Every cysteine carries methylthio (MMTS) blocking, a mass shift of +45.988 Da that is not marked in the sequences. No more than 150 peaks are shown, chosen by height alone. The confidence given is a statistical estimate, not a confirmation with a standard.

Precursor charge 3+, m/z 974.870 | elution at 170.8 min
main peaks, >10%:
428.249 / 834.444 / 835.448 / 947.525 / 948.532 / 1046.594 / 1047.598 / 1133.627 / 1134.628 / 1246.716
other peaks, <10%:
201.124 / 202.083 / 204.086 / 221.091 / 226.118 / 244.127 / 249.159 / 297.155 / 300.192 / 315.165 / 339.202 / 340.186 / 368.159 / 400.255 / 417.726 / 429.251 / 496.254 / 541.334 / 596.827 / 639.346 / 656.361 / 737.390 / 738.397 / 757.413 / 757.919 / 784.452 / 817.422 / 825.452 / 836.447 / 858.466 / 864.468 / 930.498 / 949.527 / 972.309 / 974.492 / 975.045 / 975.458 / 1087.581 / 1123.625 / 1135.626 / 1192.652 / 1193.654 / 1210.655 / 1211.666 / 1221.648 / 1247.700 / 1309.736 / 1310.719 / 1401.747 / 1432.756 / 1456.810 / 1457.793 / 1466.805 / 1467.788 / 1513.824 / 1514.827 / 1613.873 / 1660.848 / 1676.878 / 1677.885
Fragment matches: 496.25 [y4], 737.39 [y7], 834.44 [y8], 417.73 [y8++], 947.53 [y9], 1046.59 [y10], 1133.63 [y11], 1246.72 [y12], 1466.81 [y14], 1613.87 [y15], 201.12 [b2], 315.17 [b3], 428.25 [b4], 541.33 [b5], 656.36 [b6], 784.45 [b7], 1123.63 [b10], 1210.66 [b11], 1309.74 [b12], 1456.81 [b13], 1513.82 [b14], 757.41 [b14++], 1676.88 [b15], 817.42 [y8-NH3], 930.50 [y9-NH3], 297.16 [b3-H2O], 864.47 [b8-NH3], 1192.65 [b11-H2O], 1193.65 [b11-NH3], 596.83 [b11-H2O++], 400.26 [a4], 202.08 [SN internal], 221.09 [GY internal], 226.12 [PGA internal], 244.13 [DK internal], 300.19 [ISV internal], 339.20 [LPGA internal], 340.19 [PLE internal], 368.16 [FGY internal], 429.25 [b4 13C], 738.40 [y7 13C], 757.92 [b14++ 13C], 835.45 [y8 13C], 836.45 [y8 13C2], 948.53 [y9 13C], 949.53 [y9 13C2], 1047.60 [y10 13C], 1134.63 [y11 13C], 1135.63 [y11 13C2], 1211.67 [b11 13C], 1514.83 [b14 13C], 1677.89 [b15 13C]
Interpretation: ISNILDKPLESVFGYISVLPGALSAYR
Estimated probability: 99%
Mods: none
Intensity explained: 91%
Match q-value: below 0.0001
From protein: Chitin synthase 2 (CHS2, P14180)
Residues: 496-522
Protein's organism: Saccharomyces cerevisiae
Neutral mass: 2921.588 Da

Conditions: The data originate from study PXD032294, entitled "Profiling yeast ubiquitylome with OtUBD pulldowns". The biological material was derived from Saccharomyces cerevisiae. The sample: material: whole cell lysate, affinity pulldown eluate; medium: YPD; time: mid-exponential phase. The digestion used trypsin. Acquisition instrument: Q Exactive.